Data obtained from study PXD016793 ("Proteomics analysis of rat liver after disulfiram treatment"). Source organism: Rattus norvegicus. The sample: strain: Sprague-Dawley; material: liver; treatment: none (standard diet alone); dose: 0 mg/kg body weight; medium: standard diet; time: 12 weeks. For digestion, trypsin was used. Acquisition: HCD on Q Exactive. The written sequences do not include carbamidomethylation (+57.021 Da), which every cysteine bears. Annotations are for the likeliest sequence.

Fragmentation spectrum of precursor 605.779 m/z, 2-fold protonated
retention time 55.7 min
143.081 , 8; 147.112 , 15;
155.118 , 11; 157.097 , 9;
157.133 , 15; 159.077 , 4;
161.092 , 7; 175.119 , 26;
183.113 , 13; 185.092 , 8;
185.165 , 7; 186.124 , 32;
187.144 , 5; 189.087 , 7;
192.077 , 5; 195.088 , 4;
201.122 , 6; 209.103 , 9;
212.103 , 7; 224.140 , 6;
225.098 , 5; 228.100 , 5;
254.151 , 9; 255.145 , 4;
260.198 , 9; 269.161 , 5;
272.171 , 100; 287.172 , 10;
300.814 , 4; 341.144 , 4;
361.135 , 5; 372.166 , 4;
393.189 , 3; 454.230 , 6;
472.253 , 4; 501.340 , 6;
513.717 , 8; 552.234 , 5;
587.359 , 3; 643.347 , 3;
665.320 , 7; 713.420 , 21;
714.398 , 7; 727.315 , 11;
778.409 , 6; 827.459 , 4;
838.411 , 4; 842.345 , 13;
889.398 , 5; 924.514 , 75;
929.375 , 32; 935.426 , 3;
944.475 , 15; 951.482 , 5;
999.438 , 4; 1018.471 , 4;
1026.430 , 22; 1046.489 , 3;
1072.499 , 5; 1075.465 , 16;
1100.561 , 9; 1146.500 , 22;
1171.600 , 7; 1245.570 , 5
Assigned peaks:
- y1, 175.119
- y3, 393.189
- y6, 727.315
- y7, 842.345
- y8, 929.375
- y9, 1026.430
- y9^2, 513.717
- a2, 157.133
Assignment: AIPSDGNYSMR (almost certain)
Modifications: none; Chemical formula: C50H79N15O18S; Calculated mass: 1209.5448 Da; Share of listed intensity explained: 18%; Backbone bonds with an ion: 6 of 10; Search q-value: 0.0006; Measured neutral mass: 1209.543 Da
Further peaks fit a co-eluting peptide: TGKPNPDQLLK [z=2] - y1 147.112, b2 159.077, y2 260.198, b3 287.172, y4 501.340, y6 713.420, y7 827.459, y8 924.514, b9 951.482